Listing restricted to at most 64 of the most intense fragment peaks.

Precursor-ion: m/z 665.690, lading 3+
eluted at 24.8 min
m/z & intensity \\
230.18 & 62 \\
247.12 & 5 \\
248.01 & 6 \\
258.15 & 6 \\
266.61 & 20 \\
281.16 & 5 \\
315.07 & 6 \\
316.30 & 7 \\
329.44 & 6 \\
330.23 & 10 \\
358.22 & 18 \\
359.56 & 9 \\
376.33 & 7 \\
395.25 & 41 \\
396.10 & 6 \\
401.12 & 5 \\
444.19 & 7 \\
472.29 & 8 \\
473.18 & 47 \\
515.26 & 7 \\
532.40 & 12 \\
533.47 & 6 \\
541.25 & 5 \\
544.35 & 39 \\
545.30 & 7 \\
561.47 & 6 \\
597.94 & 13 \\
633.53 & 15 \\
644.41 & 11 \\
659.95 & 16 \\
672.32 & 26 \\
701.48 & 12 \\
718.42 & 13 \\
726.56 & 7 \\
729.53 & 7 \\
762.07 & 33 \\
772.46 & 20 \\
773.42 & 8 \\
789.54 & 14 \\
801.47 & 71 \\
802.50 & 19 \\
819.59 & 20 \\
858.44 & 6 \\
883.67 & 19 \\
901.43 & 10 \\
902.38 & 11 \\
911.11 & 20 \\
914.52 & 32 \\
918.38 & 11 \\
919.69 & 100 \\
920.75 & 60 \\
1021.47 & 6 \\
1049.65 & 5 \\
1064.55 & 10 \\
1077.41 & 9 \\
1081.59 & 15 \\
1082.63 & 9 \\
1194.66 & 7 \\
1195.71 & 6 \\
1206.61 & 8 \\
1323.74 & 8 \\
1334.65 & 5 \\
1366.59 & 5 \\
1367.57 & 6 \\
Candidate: (+229.16)-QDAQELYEAGEK(+229.16)R, 0.99
PTMs: a TMT 6/10/11-plex tag on the N-terminus and a TMT 6/10/11-plex tag on K12 | Calculated mass: 1994.0475 Da | Intensity explained: 56% | Backbone bonds with an ion: 12 of 12 | Precursor neutral mass: 1994.048 Da | Order not shown by the fragments: none
Annotation: 532.40 [y2 +K(+229.16)R], 718.42 [y4 +GE], 789.54 [y5 +A], 395.25 [y5^2+], 1081.59 [y7 +YE], 1194.66 [y8 +L], 597.94 [y8^2+], 1323.74 [y9 +E], 726.56 [y10^2+ +Q], 762.07 [y11^2+ +A], 819.59 [y12^2+ +D], 358.22 [b1 +(+229.16)-Q], 473.18 [b2 +D], 544.35 [b3 +A], 672.32 [b4 +Q], 801.47 [b5 +E], 914.52 [b6 +L], 1077.41 [b7 +Y], 1206.61 [b8 +E], 1334.65 [b10 +AG], 911.11 [b12^2+ +EK(+229.16)], 701.48 [y4-NH3], 772.46 [y5-NH3], 1064.55 [y7-NH3], 330.23 [a1], 644.41 [y3-NH3 or a4], 659.95 [parent-H2O^3+], 545.30 [b3 iso1], 802.50 [b5 iso1], 1082.63 [y7 iso1], 1195.71 [y8 iso1]

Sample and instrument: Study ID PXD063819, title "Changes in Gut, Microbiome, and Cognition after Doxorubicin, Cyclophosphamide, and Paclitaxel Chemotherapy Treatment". The sample is from Mus musculus. Protein cleavage by trypsin. The data come from Orbitrap Eclipse. Low-resolution MS/MS; allow 0.5 m/z on fragment masses.